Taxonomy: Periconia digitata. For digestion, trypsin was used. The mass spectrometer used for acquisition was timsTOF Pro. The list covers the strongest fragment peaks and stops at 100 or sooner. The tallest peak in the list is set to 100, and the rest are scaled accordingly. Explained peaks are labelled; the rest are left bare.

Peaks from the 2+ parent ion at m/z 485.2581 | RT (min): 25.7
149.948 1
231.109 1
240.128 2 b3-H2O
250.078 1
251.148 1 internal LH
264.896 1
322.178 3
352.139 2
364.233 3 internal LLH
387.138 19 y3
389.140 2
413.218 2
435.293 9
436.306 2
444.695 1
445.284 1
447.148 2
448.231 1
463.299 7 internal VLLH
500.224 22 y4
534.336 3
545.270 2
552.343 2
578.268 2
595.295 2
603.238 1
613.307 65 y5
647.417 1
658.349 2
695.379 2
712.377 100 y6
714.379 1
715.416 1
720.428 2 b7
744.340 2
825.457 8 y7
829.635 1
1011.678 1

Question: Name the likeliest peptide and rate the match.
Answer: GSIVLLHAC(cam) - secure

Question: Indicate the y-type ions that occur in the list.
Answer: y3, y4, y5, y6 and y7.

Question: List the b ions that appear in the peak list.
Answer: b7.

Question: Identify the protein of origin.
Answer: Aspartate aminotransferase (PDIGIT_LOCUS1041, A0A9W4U2J4), residues 201 to 209.

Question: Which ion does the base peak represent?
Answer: You are looking at y6 at m/z 712.377, which corresponds to the last 6 residues (VLLHAC), charge 1+.